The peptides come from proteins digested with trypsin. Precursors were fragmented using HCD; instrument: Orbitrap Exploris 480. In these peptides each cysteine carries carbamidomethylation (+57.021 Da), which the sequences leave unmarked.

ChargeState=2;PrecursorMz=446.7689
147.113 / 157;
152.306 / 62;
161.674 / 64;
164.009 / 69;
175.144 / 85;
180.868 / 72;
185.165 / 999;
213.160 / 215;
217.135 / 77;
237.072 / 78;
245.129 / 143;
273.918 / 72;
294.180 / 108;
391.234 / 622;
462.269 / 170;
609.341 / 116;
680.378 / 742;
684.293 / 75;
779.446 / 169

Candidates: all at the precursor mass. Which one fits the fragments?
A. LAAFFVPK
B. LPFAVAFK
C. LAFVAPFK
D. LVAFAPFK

LVAFAPFK, option D. Matching b and y ions: 2 for A, 3 for B, 5 for C and 8 for D.

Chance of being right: 99%
Labelled peaks:
147.113	y1
294.180	y2
391.234	y3
462.269	y4
609.341	y5
680.378	y6
779.446	y7
213.160	b2
185.165	a2
217.135	int PF-CO
245.129	int PF